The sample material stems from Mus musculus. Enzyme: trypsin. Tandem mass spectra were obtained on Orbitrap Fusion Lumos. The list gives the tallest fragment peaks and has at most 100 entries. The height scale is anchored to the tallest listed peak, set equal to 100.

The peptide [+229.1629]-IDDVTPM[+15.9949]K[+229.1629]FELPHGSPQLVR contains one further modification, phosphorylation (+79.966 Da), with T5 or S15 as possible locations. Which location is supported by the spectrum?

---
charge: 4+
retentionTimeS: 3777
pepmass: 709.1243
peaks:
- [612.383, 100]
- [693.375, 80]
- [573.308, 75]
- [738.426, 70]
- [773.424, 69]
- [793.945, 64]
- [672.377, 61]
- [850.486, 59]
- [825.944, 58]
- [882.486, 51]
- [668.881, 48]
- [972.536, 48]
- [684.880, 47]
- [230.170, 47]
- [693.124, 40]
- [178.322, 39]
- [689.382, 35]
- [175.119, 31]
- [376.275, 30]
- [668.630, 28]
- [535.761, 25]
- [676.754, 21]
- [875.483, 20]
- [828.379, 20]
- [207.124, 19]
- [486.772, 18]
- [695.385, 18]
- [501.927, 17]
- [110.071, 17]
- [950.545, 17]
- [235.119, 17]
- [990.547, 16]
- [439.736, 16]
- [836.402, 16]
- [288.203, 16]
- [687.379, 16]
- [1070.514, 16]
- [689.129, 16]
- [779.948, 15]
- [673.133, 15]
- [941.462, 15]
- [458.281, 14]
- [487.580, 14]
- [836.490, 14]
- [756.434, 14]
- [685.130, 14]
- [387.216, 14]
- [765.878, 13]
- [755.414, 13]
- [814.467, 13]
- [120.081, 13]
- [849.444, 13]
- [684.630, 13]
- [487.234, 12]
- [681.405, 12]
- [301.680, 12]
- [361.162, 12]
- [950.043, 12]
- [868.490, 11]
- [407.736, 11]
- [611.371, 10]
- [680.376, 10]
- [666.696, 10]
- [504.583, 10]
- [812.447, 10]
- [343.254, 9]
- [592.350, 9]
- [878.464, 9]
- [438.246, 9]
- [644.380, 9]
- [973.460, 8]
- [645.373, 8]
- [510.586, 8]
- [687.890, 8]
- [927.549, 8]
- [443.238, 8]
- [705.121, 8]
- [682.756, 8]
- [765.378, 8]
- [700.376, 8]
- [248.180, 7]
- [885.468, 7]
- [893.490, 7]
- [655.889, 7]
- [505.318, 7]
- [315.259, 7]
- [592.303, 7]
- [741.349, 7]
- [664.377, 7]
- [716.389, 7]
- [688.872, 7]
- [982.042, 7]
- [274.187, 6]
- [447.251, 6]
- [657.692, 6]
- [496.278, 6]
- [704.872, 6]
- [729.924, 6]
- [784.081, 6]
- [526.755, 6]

S15 fits b5 at 773.424, b10++ at 825.944 and b11++ at 882.486; the alternative, T5, fails to. The site of modification is S15; the peptide is [+229.1629]-IDDVTPM[+15.9949]K[+229.1629]FELPHGS[+79.9663]PQLVR.

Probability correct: 99%
Fragment matches: 175.12 y1 +R, 274.19 y2 +V, 612.38 y5 +PQL, 836.40 y7 +GS[+79.9663], 973.46 y8 +H, 487.23 y8++, 1070.51 y9 +P, 535.76 y9++, 592.30 y10++ +L, 343.25 b1 +[+229.1629]-I, 458.28 b2 +D, 573.31 b3 +D, 672.38 b4 +V, 773.42 b5 +T, 687.89 b8++ +PM[+15.9949]K[+229.1629], 825.94 b10++ +FE, 882.49 b11++ +L, 666.70 b13+++ +PH, 681.41 y6-H3PO4, 738.43 y7-H3PO4, 875.48 y8-H3PO4, 438.25 y8-H3PO4++, 972.54 y9-H3PO4, 486.77 y9-H3PO4++, 526.76 y9-H2O++, 982.04 y15-H3PO4++, 755.41 b5-H2O, 315.26 a1, 644.38 a4, 684.63 precursor-H3PO4++++, 693.12 precursor-CH4SO++++, 704.87 precursor-NH3++++, 207.12 int. PH-CO, 235.12 int. PH, 878.46 int. PM[+15.9949]K[+229.1629]FE, 110.07 imm H, 120.08 imm F, 230.17 whole tag, 693.38 precursor-CH4SO++++ M+1, 705.12 precursor-NH3++++ M+1